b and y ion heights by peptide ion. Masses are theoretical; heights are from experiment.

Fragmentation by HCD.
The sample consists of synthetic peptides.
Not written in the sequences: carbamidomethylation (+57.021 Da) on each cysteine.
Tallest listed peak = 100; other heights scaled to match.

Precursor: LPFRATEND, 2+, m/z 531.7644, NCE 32
134.045|19% (y1); 211.144|9% (b2); 248.088|22% (y2); 408.224|4% (b7++); 465.246|5% (b8++); 475.222|67% (y8++); 514.314|6% (b4); 585.351|4% (b5); 686.398|12% (b6); 705.316|9% (y6);
815.441|42% (b7); 852.385|66% (y7); 929.484|11% (b8); 949.437|100% (y8)

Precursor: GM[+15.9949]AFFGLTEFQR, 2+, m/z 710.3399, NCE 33
175.119|12% (y1); 205.064|67% (b2); 276.101|74% (b3); 303.178|5% (y2); 423.170|11% (b4); 450.246|15% (y3); 499.259|1% (y8++); 570.238|3% (b5); 579.289|10% (y4); 680.336|36% (y5);
740.344|1% (b7); 793.420|16% (y6); 850.442|92% (y7); 997.510|100% (y8); 1144.579|38% (y9); 1215.616|38% (y10)

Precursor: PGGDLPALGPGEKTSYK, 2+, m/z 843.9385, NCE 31
147.113|4% (y1); 212.103|4% (b3); 327.130|60% (b4); 397.208|4% (y3); 440.214|35% (b5); 498.256|4% (y4); 608.304|10% (b7); 624.335|13% (y12++); 626.351|4% (y5); 680.877|10% (y13++);
721.388|17% (b8); 778.409|3% (b9); 909.468|17% (y8); 966.489|51% (y9); 1079.573|15% (y10); 1150.610|11% (y11); 1189.621|3% (b13); 1247.663|100% (y12); 1360.747|5% (y13)

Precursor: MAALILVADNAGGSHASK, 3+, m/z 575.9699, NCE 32
147.113|7% (y1); 203.085|65% (b2); 234.145|12% (y2); 274.122|100% (b3); 305.182|10% (y3); 322.162|2% (y7++); 357.680|4% (y8++); 387.206|38% (b4); 414.702|7% (y9++); 442.241|10% (y4);
472.215|12% (y10++); 500.290|26% (b5); 507.734|25% (y11++); 529.273|5% (y5); 557.268|29% (y12++); 586.294|13% (y6); 613.374|14% (b6); 613.810|34% (y13++); 643.316|73% (y7); 670.352|21% (y14++);
712.443|5% (b7); 714.353|33% (y8); 726.894|5% (y15++); 762.412|11% (y16++); 797.931|4% (y17++); 828.396|29% (y9); 943.423|46% (y10); 1014.460|98% (y11); 1113.528|45% (y12); 1226.612|20% (y13);
1339.696|3% (y14)

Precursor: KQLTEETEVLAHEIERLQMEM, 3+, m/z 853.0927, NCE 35
150.058|38% (y1); 257.161|62% (b2); 279.101|12% (y2); 370.245|54% (b3); 410.141|19% (y3); 471.293|12% (b4); 480.238|12% (b8++); 529.772|15% (b9++); 538.200|8% (y4); 600.335|15% (b5);
658.310|92% (y10++); 690.362|23% (b12++); 693.829|27% (y11++); 729.378|19% (b6); 750.371|19% (y12++); 754.883|35% (b13++); 799.905|23% (y13++); 807.385|42% (y6); 811.425|8% (b14++); 830.425|23% (b7);
875.947|8% (b15++); 914.950|19% (y15++); 936.428|50% (y7); 953.997|8% (b16++); 959.468|54% (b8); 1010.539|12% (b17++); 1043.993|15% (y17++); 1049.512|92% (y8); 1058.536|46% (b9); 1074.568|15% (b18++);
1094.517|62% (y18++); 1151.059|54% (y19++); 1171.620|19% (b10); 1178.554|100% (y9); 1215.088|15% (y20++); 1242.658|31% (b11); 1315.613|73% (y10); 1386.650|42% (y11); 1499.734|15% (y12)

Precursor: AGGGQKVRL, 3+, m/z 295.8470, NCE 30
129.066|17% (b2); 132.102|4% (y1); 186.087|17% (b3); 243.109|5% (b4); 288.203|39% (y2); 322.216|3% (y5++); 350.727|18% (y6++); 379.238|39% (y7++); 387.271|76% (y3); 407.748|45% (y8++);
515.366|100% (y4); 643.425|12% (y5); 700.446|15% (y6)

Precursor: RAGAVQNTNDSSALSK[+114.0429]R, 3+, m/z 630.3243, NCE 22
175.119|11% (y1); 228.146|2% (b2); 292.169|7% (b6++); 309.190|6% (y4++); 344.709|9% (y5++); 349.191|12% (b7++); 356.204|11% (b4); 388.225|13% (y6++); 399.714|43% (b8++); 417.257|18% (y2);
431.741|24% (y7++); 455.272|40% (b5); 456.736|9% (b9++); 489.254|14% (y8++); 504.289|97% (y3); 514.249|50% (b10++); 546.276|21% (y9++); 557.765|51% (b11++); 596.799|23% (y10++); 601.281|19% (b12++);
617.373|100% (y4); 636.800|37% (b13++); 653.821|18% (y11++); 688.410|74% (y5); 693.342|27% (b14++); 697.374|36% (b7); 717.850|5% (y12++); 736.858|12% (b15++); 767.384|2% (y13++); 775.442|73% (y6);
798.422|26% (b8); 857.927|8% (b16++); 862.474|51% (y7); 912.465|13% (b9); 977.501|40% (y8); 1027.492|19% (b10); 1091.544|33% (y9); 1114.524|10% (b11); 1192.592|5% (y10); 1201.556|5% (b12);
1272.593|13% (b13); 1306.635|5% (y11)

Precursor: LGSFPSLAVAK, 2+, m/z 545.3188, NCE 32
147.113|3% (y1); 171.113|23% (b2); 218.150|6% (y2); 258.145|25% (b3); 317.218|7% (y3); 343.216|37% (y7++); 388.255|7% (y4); 405.213|1% (b4); 416.750|5% (y8++); 501.340|4% (y5);
588.372|9% (y6); 685.424|100% (y7); 832.493|9% (y8); 919.525|10% (y9); 976.546|20% (y10)

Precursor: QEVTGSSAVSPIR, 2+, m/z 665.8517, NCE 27
175.119|7% (y1); 258.108|65% (b2); 357.177|39% (b3); 385.256|27% (y3); 458.225|8% (b4); 472.288|66% (y4); 487.767|11% (y10++); 515.246|2% (b5); 537.301|5% (y11++); 571.356|31% (y5);
602.278|2% (b6); 642.393|33% (y6); 689.310|1% (b7); 729.425|44% (y7); 760.347|2% (b8); 816.457|33% (y8); 859.416|2% (b9); 873.479|83% (y9); 974.527|100% (y10); 1073.595|53% (y11);
1202.638|5% (y12)

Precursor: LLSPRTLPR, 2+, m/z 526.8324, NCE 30
175.119|73% (y1); 227.175|100% (b2); 272.172|17% (y2); 314.207|33% (b3); 370.232|55% (y6++); 385.256|17% (y3); 413.748|38% (y7++); 470.290|33% (y8++); 486.303|28% (y4); 781.493|57% (b7);
878.546|32% (b8)

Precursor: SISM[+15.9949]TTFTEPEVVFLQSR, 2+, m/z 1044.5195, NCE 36
175.119|12% (y1); 201.123|10% (b2); 262.151|7% (y2); 288.155|7% (b3); 390.210|8% (y3); 503.294|11% (y4); 650.362|17% (y5); 749.430|12% (y6); 848.499|13% (y7); 977.541|3% (y8);
1074.594|100% (y9); 1203.637|21% (y10); 1304.684|40% (y11); 1451.753|20% (y12); 1552.801|12% (y13); 1653.848|8% (y14)